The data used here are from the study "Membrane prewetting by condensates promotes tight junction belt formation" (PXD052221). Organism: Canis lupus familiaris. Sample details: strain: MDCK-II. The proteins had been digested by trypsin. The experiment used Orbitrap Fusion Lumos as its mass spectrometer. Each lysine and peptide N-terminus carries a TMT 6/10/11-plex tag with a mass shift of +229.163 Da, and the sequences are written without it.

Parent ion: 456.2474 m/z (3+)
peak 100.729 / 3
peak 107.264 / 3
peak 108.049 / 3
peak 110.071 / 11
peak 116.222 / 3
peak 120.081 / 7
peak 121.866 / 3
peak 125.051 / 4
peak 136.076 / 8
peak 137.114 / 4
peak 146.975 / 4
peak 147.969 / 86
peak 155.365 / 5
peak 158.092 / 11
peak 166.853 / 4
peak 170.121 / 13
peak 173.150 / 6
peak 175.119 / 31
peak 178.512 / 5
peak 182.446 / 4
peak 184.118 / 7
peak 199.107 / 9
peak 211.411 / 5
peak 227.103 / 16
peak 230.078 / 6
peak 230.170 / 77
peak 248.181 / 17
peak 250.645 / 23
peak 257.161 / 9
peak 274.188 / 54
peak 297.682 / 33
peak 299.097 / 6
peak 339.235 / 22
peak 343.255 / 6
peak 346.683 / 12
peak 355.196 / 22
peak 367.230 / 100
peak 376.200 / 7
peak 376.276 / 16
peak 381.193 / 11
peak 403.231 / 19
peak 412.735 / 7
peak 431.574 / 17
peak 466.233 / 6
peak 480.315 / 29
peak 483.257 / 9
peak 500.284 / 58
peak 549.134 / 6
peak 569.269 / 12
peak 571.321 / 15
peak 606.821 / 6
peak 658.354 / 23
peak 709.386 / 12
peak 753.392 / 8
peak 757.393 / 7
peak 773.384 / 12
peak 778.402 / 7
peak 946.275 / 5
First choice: HINDSAPEVR, probability 0.99
PTMs: only the fixed ones
Chemical formula: C55[13C]4H96N17[15N]O19
Share of listed intensity explained: 67%
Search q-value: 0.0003
Protein: Cytoskeleton-associated protein 5 (CKAP5, A0A8C0SED4)
Measured neutral mass: 1365.720 Da
Residues the ladder does not order: none
Annotation: imm H (110.071) | y1-17 (158.092) | y1 (175.119) | b1(2+) (184.118) | PE-28 internal (199.107) | PE internal (227.103) | ND internal (230.078) | tag ion (230.170) | y4(2+) (250.645) | y2-17 (257.161) | y2 (274.188) | b3(2+) (297.682) | a1 (339.235) | b4-17(2+) (346.683) | b4(2+) (355.196) | b1 (367.230) | y3 (403.231) | b2 (480.315) | y4-17 (483.257) | y4 (500.284) | y5 (571.321) | y6 (658.354) | b4 (709.386) | y7 (773.384) | b5-18 (778.402)